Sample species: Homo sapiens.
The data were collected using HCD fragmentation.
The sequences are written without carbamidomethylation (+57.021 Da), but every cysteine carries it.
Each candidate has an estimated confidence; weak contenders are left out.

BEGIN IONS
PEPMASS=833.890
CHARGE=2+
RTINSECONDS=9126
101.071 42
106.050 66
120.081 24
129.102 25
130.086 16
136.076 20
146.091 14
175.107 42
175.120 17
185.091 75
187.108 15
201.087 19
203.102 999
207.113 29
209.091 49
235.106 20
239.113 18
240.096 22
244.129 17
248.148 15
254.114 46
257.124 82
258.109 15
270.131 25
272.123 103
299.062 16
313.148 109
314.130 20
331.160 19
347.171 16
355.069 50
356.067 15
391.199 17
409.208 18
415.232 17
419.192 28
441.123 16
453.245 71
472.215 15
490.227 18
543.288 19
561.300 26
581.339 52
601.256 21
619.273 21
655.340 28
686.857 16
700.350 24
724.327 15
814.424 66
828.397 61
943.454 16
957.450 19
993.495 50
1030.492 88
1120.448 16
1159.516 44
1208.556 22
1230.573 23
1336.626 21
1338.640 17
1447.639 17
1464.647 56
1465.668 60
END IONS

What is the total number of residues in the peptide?
15 amino acid residues.

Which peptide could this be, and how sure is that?
TTSFAESCKPVQQPS, 99%

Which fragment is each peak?
b2 = 203.10, y3-H2O = 313.15, b3-H2O = 272.12, y9 = 1030.49, int(QQ) = 257.12, b2-H2O = 185.09, int(PVQQ) = 453.25, y1 = 106.05, a2 = 175.11, imm. Q = 101.07, int(SF-CO) = 207.11, y6 = 655.34, b4-H2O = 419.19, imm. F = 120.08, y11 = 1230.57, b11 = 1208.56, b6-H2O = 619.27, b12 = 1336.63, y3-NH3 = 314.13, int(SF) = 235.11, int(AE) = 201.09, y3 = 331.16, b5-H2O = 490.23, b13-NH3 = 1447.64, y8 = 943.45

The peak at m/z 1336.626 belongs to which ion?
m/z: 1336.626 | Ion: b12 | Description: the first 12 residues (TTSFAESCKPVQ), charge 1+

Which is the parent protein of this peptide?
Glycogen synthase kinase-3 beta (GSK3B, P49841), residues 7 to 21.

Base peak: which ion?
Identity of m/z 203.102: b2 - the first 2 residues (TT), charge 1+.

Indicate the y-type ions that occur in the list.
y1, y3, y6, y8, y9 and y11.